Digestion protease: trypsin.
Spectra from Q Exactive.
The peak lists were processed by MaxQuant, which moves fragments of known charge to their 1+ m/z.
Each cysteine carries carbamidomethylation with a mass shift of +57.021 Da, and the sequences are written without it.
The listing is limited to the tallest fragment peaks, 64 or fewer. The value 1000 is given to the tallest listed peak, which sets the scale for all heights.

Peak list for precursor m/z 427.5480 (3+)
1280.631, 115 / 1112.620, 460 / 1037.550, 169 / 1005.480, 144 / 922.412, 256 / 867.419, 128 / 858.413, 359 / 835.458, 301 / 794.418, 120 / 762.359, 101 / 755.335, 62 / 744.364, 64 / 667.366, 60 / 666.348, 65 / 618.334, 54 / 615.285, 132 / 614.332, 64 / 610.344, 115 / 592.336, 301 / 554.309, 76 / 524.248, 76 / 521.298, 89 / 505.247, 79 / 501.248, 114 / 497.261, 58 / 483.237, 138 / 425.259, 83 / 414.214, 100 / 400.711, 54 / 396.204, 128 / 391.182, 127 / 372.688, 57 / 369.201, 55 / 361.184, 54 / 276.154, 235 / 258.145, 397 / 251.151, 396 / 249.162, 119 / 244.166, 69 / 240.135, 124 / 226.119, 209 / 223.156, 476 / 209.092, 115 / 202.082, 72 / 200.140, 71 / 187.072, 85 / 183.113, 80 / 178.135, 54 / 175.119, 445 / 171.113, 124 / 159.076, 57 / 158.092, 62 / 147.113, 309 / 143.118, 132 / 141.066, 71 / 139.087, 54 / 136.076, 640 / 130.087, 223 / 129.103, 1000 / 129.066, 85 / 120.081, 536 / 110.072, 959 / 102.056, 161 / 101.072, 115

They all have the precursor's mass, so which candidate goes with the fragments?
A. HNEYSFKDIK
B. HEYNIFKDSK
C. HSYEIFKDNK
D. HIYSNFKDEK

Selected: D, HIYSNFKDEK. Count the b and y ions that match: 1 for A, 2 for B, 1 for C and 11 for D.

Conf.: very high
Fragment ions:
102.056 imm(E)
110.072 imm(H)
120.081 imm(F)
129.103 y1-18
130.087 y1-17
136.076 imm(Y)
147.113 y1
202.082 int. SN
223.156 a2
251.151 b2
258.145 y2-18
276.154 y2
391.182 y3
396.204 b3-18
414.214 b3
483.237 b4-18
501.248 b4
615.285 b5
666.348 y5
762.359 b6
867.419 y7
1005.480 b8
1280.631 precursor